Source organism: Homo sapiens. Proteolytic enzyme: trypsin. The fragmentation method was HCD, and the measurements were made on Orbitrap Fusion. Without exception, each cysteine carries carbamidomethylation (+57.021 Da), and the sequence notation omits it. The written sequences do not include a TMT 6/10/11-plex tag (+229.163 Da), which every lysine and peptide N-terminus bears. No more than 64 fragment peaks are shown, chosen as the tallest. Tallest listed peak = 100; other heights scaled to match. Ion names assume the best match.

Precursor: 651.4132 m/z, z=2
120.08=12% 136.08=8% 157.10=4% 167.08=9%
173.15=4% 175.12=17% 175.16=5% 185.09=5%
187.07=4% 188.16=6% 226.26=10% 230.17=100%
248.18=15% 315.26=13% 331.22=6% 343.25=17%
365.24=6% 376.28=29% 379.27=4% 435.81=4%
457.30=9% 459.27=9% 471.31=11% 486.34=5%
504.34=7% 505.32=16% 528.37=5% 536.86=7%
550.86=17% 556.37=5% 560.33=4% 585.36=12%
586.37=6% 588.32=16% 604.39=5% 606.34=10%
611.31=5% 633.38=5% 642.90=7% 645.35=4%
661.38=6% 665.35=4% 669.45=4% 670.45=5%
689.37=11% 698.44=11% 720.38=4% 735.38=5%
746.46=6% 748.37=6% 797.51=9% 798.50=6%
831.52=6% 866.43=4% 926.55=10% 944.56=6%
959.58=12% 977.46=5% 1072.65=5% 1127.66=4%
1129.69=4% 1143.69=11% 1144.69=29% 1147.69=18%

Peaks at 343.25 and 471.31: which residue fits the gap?
Observed difference: 128.06. Matching residue: glutamine (Q). Residue mass: 128.06.

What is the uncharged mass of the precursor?
Multiplying (m/z − 1.00728) by 2 gives a neutral mass of 1300.812 Da.

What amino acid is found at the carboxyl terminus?
It is lysine (K).

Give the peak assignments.
230.17 is intact tag, 315.26 is a1, 343.25 is b1, 376.28 is y1, 471.31 is b2, 505.32 is y2, 585.36 is b3, 586.37 is y3-H2O, 604.39 is y3, 642.90 is precursor-NH3++, 670.45 is a4, 698.44 is b4, 797.51 is b5, 831.52 is y5, 926.55 is b6, 959.58 is y6

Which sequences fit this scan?
  LQNLVEK, probability 99%

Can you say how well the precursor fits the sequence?
The theoretical m/z is 651.4133, which gives an error of -0.1 ppm.

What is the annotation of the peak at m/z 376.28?
That peak, m/z 376.28, is y1: the last residue (K), charge 1+.

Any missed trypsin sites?
Zero.